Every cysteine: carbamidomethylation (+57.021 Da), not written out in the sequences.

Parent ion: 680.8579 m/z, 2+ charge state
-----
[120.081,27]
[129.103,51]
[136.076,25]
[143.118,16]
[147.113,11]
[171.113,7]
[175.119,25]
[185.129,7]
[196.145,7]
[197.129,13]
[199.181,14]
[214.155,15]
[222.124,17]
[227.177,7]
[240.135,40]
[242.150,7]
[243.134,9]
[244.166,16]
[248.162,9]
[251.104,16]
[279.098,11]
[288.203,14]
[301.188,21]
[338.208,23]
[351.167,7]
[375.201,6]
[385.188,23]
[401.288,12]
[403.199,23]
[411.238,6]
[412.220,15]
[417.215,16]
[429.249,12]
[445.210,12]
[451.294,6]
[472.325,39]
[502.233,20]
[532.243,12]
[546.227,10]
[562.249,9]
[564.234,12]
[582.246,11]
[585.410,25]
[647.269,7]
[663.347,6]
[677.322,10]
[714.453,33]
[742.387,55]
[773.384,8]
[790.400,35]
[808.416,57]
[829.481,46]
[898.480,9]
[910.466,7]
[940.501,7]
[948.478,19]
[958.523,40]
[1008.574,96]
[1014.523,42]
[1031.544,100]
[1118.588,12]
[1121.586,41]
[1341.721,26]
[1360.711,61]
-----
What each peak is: Y immonium at 136.08, y1 at 175.12, b2-H2O at 222.12, b2 at 240.14, y2 at 288.20, a3 at 375.20, b3-H2O at 385.19, y3 at 401.29, b3 at 403.20, y4 at 472.33, b4 at 532.24, y5 at 585.41, b5 at 647.27, y6 at 714.45, y7 at 829.48, y8 at 958.52, y9 at 1121.59, p at 1360.71
Likeliest peptide: (-17.03)-QKYEDEIALLR
How sure: secure, 99%
Modifications: cyclisation to pyroglutamate on the N-terminus
Formula: C61H97N15O20
Precursor mass error: -1.6 ppm
Intensity explained: 35%
Backbone bonds with an ion: 9 of 10
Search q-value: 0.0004
From protein: Transcriptional repressor Tup1 N-terminal domain-containing protein (SMACR_07111, A0A8S8ZQ94)
Location: 71-81
Precursor neutral mass: 1359.701 Da

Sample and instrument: Organism(s): Sordaria macrospora. Conditions of this sample: material: mycelium; medium: Sordaria Westergaard's medium with 50 nM biotin and 40 mg/L arginine; time: 4 days growth; treatment: biotin boost 10 µM, 30 min; extract: biotin affinity purification (Strep-Tactin). The digestion used trypsin. Acquired on Q Exactive HF. Fragments with a clear isotope pattern were recalculated as singly charged ions.